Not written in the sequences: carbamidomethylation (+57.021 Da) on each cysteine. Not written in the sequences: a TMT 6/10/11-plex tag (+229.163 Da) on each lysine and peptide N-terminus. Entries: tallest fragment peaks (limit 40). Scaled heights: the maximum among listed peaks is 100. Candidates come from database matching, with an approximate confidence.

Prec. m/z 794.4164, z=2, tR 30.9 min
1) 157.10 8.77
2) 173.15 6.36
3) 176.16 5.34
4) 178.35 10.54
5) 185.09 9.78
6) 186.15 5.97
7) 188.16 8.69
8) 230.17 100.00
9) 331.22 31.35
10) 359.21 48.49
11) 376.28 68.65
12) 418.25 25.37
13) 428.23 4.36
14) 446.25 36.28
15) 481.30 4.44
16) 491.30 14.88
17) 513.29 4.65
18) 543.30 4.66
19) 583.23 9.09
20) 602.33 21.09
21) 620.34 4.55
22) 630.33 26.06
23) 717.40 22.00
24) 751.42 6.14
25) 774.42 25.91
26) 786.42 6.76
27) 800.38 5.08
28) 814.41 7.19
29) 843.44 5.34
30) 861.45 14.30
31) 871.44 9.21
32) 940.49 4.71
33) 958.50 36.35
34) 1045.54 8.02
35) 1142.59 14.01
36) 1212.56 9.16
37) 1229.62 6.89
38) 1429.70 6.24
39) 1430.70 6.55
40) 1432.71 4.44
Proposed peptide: ESPSPSGPEDK
Posterior probability: 0.99
Mods: only the fixed ones
Formula: C62[13C]8H112N14[15N]2O25
From protein: MAP7 domain-containing protein 1 (Map7d1, A2AJI0)
Residues: 516-526
Residues the ladder does not order: none
Assignments:
230.17: whole tag
376.28: y1
359.21: b1
958.50: y7
446.25: b2
331.22: a1
630.33: b4
774.42: y5
418.25: a2
717.40: y4
602.33: y3-H2O
491.30: y2
861.45: y6
1142.59: y9
185.09: internal SP
871.44: b7
1212.56: b10
583.23: internal PSGPED
157.10: internal SP-CO
1045.54: y8
814.41: b6
1229.62: y10
786.42: a6
843.44: y6-H2O
940.49: y7-H2O
543.30: b3
620.34: y3
428.23: b2-H2O

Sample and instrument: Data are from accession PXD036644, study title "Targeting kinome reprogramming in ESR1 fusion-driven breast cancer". Organisms in this study: Homo sapiens and Mus musculus. Experimental condition: material: patient-derived xenograft tumor; clinical group: ER-positive breast cancer; fraction: 05. Proteins were subjected to digestion with trypsin. Precursors were fragmented using HCD; instrument: LTQ Orbitrap.